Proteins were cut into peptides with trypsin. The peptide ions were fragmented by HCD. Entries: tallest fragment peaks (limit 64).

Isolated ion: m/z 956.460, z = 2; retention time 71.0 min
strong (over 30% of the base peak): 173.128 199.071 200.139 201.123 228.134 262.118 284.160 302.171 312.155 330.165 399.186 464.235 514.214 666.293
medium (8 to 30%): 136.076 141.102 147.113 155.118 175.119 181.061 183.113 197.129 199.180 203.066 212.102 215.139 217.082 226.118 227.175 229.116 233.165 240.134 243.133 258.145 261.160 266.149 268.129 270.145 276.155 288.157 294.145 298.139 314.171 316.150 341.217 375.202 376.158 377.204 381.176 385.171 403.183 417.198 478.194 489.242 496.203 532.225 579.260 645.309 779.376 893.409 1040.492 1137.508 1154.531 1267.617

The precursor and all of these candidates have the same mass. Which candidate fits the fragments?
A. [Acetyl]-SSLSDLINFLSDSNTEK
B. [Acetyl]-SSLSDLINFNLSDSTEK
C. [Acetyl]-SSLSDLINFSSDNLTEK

Result: B, [Acetyl]-SSLSDLINFNLSDSTEK. Looking at matched b and y ions, we get 12 for A, 15 for B and 12 for C.

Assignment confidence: 99%
Assigned peaks: y1 (147.113); y2 (276.155); y3 (377.204); y4 (464.235); y5 (579.260); y6 (666.293); y7 (779.376); y9 (1040.492); y10 (1154.531); y11 (1267.617); b2 (217.082); b3 (330.165); b4 (417.198); b5 (532.225); b6 (645.309); y2-18 (258.145); y10-17 (1137.508); b2-18 (199.071); b3-18 (312.155); b4-18 (399.186); b5-18 (514.214); a3 (302.171); SL-28 internal (173.128); SL-18 internal (183.113); LI-28 internal (199.180); IN-28 internal (200.139); SL internal (201.123); SD internal (203.066); LI internal (227.175); IN internal (228.134); DL internal (229.116); NF internal (262.118); SLS-18 internal (270.145); SLS internal (288.157); LSD-18 internal (298.139); LSD internal (316.150); LIN internal (341.217); INF internal (375.202); NFN internal (376.158); SLSD internal (403.183); INFN internal (489.242)